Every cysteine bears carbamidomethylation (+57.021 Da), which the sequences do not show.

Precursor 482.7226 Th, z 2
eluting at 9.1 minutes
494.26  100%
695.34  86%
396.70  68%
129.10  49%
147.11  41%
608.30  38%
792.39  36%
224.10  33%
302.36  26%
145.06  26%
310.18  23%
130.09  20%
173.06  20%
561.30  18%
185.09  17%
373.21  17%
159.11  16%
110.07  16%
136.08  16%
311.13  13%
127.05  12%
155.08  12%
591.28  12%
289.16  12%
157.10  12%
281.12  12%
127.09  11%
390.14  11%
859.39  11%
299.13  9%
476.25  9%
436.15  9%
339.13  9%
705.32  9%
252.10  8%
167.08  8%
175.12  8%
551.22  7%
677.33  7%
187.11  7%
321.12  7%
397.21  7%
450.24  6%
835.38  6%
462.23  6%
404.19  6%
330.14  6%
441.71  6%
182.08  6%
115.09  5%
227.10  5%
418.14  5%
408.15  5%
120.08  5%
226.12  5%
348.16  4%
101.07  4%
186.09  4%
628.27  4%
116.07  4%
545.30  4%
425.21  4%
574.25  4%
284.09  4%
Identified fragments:
y1 +K: 147.11
y2 +Y: 310.18
y3 +S: 397.21
y4 +P: 494.26
y5 +N: 608.30
y6 +S: 695.34
y7 +P: 792.39
y7^2: 396.70
y8^2 +G: 425.21
b2 +DG: 173.06
y1-18: 129.10
y1-17: 130.09
y4-18: 476.25
y5-17: 591.28
y6-18: 677.33
b3-18: 252.10
b4-18: 339.13
a2: 145.06
internal GP-28: 127.09
internal GP: 155.08
internal PS-28: 157.10
internal PS-18: 167.08
internal PS: 185.09
internal PSN-18: 281.12
internal PSN: 299.13
internal PSY-18: 330.14
internal PSY: 348.16
imm Y: 136.08
First choice: DGPSNPSYK
Estimated confidence: high
Other contenders: none found
Mods: none; Monoisotopic mass: 963.4298 Da; Precursor error: +0.9 ppm; Intensity explained: 67%; Cleavages seen: 8 of 8; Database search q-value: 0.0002; Cleavage: one end was not made by the enzyme; Order not fixed by the main ion series: none

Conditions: Sample: Legionella pneumophila. Proteolytic enzyme: trypsin. Peptides were fragmented with HCD and the spectra were recorded on Q Exactive.